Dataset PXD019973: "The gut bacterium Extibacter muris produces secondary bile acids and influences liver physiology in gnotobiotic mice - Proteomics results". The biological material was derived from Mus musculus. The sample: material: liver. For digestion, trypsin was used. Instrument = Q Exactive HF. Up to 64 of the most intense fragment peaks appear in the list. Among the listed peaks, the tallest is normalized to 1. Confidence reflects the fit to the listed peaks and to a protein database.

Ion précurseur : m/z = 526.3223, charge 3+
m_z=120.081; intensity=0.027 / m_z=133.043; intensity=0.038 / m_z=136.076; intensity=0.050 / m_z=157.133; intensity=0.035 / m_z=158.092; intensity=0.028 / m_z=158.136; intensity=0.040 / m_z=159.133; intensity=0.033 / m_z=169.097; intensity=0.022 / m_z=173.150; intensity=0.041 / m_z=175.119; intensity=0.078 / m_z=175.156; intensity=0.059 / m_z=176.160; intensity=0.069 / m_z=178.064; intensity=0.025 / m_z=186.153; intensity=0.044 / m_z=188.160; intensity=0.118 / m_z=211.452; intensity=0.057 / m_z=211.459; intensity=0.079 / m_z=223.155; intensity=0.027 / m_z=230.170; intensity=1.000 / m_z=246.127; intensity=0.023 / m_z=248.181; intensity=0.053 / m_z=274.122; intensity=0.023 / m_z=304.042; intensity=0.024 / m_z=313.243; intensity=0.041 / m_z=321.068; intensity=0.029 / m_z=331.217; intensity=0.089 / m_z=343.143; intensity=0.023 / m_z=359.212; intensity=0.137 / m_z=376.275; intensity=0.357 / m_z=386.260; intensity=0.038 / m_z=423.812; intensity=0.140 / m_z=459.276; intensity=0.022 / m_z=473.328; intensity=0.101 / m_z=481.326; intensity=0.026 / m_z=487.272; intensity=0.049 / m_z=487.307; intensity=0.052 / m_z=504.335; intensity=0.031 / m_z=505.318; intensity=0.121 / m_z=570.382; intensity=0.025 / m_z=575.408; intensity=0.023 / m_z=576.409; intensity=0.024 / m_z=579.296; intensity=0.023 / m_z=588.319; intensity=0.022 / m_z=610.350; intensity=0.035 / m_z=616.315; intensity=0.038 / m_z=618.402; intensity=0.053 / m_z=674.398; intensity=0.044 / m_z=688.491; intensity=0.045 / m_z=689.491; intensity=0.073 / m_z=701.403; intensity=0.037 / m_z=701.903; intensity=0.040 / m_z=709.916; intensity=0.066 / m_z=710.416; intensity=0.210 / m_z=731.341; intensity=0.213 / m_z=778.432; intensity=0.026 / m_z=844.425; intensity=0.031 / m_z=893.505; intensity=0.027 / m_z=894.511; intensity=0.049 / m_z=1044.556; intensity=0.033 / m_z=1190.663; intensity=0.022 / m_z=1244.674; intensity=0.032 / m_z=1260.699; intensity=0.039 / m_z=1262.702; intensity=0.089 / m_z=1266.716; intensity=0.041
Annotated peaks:
230.17,cleaved tag
331.22,a(1)
359.21,b(1)
376.28,y(1)
423.81,y(3)++
459.28,a(2)
481.33,y(4)++
487.27,b(2)
588.32,a(3)
616.32,b(3)
731.34,b(4)
844.43,b(5)
Peptide matches:
#1 (tmt)-EQEDLK(tmt)K(tmt)	0.99
Molecular formula: C61[13C]12H124N13[15N]3O21; Theoretical neutral mass: 1575.9441 Da; Precursor mass error: +0.6 ppm; Share of listed intensity explained: 46%; Species: Mus musculus